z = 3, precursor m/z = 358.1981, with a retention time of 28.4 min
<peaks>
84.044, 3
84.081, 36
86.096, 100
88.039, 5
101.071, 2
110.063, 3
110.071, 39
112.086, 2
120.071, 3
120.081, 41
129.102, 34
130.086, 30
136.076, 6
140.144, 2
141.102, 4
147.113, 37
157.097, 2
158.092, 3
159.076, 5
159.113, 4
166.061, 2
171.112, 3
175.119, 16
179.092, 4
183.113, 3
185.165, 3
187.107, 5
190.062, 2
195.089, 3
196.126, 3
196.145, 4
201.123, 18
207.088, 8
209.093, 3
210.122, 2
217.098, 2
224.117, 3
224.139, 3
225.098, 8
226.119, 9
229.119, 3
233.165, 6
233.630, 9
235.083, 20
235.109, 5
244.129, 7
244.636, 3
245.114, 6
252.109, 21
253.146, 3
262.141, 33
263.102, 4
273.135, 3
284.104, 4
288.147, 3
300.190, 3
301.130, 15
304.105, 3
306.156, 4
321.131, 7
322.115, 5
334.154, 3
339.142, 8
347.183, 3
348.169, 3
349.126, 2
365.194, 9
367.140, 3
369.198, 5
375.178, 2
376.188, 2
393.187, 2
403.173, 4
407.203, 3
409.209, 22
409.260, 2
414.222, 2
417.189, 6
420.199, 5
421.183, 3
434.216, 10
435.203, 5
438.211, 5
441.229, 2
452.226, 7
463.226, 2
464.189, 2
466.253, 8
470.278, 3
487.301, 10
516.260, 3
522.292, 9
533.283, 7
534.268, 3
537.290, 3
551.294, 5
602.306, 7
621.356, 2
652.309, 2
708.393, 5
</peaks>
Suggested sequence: LNHSVLFDK, probability 0.99
Modifications: none
Elemental formula: C49H77N13O14
Explained intensity: 66%
Backbone bonds with an ion: 6 of 8
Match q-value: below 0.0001
Peaks accounted for:
- imm. K-NH3, 84.081
- imm. L/I, 86.096
- imm. D, 88.039
- imm. H, 110.071
- imm. F, 120.081
- y1-H2O+, 129.102
- y1-NH3+, 130.086
- y1+, 147.113
- internal SV-CO, 159.113
- internal SV, 187.107
- internal HS-H2O, 207.088
- b2-H2O+, 210.122
- internal NH-CO, 224.117
- internal HS, 225.098
- internal FD-CO, 235.109
- y2-H2O+, 244.129
- y2-NH3+, 245.114
- internal NH, 252.109
- y2+, 262.141
- internal FD, 263.102
- internal SVL, 300.190
- internal NHS-H2O, 321.131
- internal NHS, 339.142
- b3-H2O+, 347.183
- b3-NH3+, 348.169
- b3+, 365.194
- internal LFD, 376.188
- y3+, 409.209
- y7-H2O++, 414.222
- b4-H2O+, 434.216
- b4-NH3+, 435.203
- internal NHSV, 438.211
- b4+, 452.226
- y4+, 522.292
- b5-H2O+, 533.283
- b5-NH3+, 534.268
- b5+, 551.294
- y5+, 621.356
- y6+, 708.393

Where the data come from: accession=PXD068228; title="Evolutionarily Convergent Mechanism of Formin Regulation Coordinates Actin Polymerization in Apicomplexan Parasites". Sample: Toxoplasma gondii ME49. Conditions of this sample: strain: ME49; extract: in-gel tryptic digest. The digest was prepared with trypsin. The experiment used Orbitrap Eclipse as its mass spectrometer.